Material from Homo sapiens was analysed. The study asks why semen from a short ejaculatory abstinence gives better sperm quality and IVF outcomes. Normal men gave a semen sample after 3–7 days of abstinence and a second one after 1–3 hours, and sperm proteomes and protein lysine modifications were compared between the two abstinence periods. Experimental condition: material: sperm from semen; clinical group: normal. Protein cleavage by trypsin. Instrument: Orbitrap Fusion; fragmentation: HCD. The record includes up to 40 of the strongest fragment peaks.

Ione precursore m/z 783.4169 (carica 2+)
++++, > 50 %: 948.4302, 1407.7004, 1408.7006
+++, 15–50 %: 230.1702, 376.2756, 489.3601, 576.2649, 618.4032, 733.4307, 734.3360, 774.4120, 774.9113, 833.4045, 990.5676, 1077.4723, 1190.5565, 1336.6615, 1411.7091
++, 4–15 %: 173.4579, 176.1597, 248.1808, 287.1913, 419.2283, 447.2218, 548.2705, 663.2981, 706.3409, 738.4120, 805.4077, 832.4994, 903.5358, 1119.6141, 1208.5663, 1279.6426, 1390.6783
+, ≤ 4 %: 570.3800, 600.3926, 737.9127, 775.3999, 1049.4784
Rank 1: (+229.16)-GC(+57.02)ESAVDELK(+229.16)
ID confidence: 99%
PTMs: a TMT 6/10/11-plex tag on the N-terminus, carbamidomethylation on C2 and a TMT 6/10/11-plex tag on K10
Formula: C60[13C]8H114N14[15N]2O23S
Calculated mass: 1564.8173 Da
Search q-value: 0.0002
Protein: Shootin-1 (SHTN1, A0MZ66)
Organism: Homo sapiens
Observed mass: 1564.819 Da
Order taken from the database: none
Fragment matches:
230.17  cleaved tag
287.19  b1
376.28  y1
419.23  a2
447.22  b2
489.36  y2
548.27  a3
576.26  b3
600.39  y3-H2O
618.40  y3
663.30  b4
706.34  a5
733.43  y4
734.34  b5
774.41  p-H2O^2+
774.91  p-H2O^2+ isotope
805.41  a6
832.50  y5
833.40  b6
903.54  y6
948.43  b7
990.57  y7
1049.48  a8
1077.47  b8
1119.61  y8
1190.56  b9
1279.64  y9